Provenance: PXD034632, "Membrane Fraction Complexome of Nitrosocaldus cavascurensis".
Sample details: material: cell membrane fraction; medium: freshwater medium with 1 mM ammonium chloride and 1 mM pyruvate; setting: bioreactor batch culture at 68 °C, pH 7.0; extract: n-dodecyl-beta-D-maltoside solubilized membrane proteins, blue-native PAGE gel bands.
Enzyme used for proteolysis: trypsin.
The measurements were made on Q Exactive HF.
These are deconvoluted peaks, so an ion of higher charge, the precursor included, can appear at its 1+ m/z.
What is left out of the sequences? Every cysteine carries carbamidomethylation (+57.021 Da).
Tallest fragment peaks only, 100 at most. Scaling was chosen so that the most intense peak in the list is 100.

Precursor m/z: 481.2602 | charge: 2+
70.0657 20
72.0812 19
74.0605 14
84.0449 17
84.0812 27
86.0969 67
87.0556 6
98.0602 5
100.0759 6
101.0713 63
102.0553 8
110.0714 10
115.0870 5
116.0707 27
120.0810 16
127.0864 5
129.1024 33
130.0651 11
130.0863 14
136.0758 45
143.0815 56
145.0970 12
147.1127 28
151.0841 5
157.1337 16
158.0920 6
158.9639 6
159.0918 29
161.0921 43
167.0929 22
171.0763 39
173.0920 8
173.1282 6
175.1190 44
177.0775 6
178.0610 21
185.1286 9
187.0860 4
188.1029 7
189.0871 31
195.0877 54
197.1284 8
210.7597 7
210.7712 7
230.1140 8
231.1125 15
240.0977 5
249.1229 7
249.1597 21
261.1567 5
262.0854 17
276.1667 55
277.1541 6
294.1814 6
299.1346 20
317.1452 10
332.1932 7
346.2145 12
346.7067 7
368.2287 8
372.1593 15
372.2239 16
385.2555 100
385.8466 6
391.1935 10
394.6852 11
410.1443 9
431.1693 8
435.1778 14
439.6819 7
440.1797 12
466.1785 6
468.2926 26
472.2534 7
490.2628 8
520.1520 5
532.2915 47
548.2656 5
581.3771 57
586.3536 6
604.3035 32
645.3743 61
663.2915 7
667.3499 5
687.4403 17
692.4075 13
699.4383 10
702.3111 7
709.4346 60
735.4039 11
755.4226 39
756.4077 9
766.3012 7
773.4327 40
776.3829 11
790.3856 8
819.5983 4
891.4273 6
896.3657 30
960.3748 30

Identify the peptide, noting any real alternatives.
* STQLM(+15.99)PLR: secure

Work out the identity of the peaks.
70.0657 imm P; 74.0605 imm T; 84.0449 imm Q-17; 86.0969 imm L/I; 101.0713 imm Q; 158.0920 y(1)-17; 161.0921 a(2); 171.0763 b(2)-18; 175.1190 y(1); 189.0871 b(2); 299.1346 b(3)-18; 317.1452 b(3); 368.2287 y(3)-17; 385.2555 y(3); 468.2926 y(4)-64; 472.2534 precursor-18^2+; 532.2915 y(4); 581.3771 y(5)-64; 645.3743 y(5); 709.4346 y(6)-64; 756.4077 y(6)-17; 773.4327 y(6)

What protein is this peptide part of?
Large ribosomal subunit protein uL10 (rpl10p, A0A2K5AST1), residues 42 to 49.

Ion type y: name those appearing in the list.
y1, y3, y4, y5 and y6.

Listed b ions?
b2 and b3.